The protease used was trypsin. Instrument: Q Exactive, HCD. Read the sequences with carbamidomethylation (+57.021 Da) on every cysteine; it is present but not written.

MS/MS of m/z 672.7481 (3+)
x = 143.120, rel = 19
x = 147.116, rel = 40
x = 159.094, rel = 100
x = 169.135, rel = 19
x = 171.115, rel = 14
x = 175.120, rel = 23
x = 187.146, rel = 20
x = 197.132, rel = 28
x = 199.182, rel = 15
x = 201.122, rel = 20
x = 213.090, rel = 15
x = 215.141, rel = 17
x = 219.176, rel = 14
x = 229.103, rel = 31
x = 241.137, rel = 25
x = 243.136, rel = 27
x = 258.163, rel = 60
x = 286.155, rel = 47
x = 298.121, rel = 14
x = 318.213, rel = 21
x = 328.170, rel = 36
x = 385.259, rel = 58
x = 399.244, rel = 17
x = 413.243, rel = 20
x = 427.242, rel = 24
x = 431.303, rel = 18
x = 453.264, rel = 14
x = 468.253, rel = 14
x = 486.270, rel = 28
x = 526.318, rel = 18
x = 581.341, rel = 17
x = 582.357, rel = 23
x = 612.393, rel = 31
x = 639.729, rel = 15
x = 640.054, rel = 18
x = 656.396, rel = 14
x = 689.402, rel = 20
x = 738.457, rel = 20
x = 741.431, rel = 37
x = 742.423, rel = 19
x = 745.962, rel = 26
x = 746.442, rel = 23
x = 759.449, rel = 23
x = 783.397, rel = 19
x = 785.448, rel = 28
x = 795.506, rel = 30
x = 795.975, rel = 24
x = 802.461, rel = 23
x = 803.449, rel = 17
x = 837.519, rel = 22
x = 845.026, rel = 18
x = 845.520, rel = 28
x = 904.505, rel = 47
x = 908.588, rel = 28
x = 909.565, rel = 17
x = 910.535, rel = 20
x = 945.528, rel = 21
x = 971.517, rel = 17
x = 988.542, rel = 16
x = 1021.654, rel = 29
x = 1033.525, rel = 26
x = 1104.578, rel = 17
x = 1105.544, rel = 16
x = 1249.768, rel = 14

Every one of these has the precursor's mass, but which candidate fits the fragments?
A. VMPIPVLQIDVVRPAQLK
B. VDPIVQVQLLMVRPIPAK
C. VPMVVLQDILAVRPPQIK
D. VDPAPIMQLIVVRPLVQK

Pick C, VPMVVLQDILAVRPPQIK.

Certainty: high
Assignments: a2 (169.135), b3 (328.170), a4 (399.244), b4 (427.242), y5 (582.357), y12++ (689.402), y6 (738.457), y13++ (745.962), y14++ (795.506), y7 (837.519), y15++ (845.026), y15++ M+1 (845.520), y16++ (910.535), y9 (1021.654), y11 (1249.768)
Apparently also in the isolation window: GLIEIISNAAEYENIPIR, charge 3, m/z 672.38; its peaks: y1 (175.120), y3 (385.259), b4 (413.243), y6 (741.431), y9 (1104.578)